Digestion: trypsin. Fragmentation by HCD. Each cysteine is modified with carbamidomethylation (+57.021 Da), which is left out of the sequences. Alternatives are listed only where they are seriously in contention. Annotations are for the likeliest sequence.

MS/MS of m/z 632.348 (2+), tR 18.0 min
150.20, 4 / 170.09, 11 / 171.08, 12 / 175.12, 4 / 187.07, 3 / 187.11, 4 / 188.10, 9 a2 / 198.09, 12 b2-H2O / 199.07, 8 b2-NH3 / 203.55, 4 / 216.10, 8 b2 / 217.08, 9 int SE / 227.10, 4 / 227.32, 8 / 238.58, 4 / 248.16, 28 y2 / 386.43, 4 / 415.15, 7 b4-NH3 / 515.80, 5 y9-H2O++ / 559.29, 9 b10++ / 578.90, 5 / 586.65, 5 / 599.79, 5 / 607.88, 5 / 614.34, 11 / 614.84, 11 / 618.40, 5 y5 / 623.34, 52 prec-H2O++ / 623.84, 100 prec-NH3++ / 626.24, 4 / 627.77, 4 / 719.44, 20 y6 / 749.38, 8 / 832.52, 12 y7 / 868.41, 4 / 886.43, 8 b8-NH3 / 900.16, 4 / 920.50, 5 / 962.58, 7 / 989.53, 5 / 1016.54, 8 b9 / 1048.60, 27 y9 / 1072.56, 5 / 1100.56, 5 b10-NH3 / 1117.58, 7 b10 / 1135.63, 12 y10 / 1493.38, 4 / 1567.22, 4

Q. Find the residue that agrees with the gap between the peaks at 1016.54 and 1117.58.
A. Difference 101.04, in line with threonine (T) (residue mass 101.05).

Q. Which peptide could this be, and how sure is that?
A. QSSEITRTITK
Confidence in the match: almost certain